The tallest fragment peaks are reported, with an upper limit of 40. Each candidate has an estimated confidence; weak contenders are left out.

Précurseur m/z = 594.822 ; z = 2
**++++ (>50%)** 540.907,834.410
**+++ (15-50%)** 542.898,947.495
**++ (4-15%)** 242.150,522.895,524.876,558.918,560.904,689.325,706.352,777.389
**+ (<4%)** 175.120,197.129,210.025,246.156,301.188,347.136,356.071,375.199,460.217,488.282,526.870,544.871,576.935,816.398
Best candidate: AGLLGAW(+31.99)IEAR (fairly high)
Modifications: dioxidation on W7
Chemical formula: C53H85N15O16
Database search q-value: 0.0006
Source protein: SAM domain-containing protein (CHLRE_10g419950v5, A0A2K3D937)
Peak identities:
175.120 y(1)
246.156 y(2)
375.199 y(3)
488.282 y(4)
706.352 y(5)
777.389 y(6)
834.410 y(7)
947.495 y(8)
242.150 b(3)
689.325 y(5)-NH3
816.398 y(7)-H2O
347.136 internal GAW(+31.99)
460.217 internal LGAW(+31.99)

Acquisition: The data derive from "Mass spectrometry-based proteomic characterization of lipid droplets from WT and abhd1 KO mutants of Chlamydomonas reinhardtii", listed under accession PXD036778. The sample is from Chlamydomonas reinhardtii. The sample: material: isolated lipid droplets; treatment: nitrogen starvation; genotype: abhd1-2 knockout. The proteins underwent trypsin digestion. Analysis was carried out on Q Exactive HF.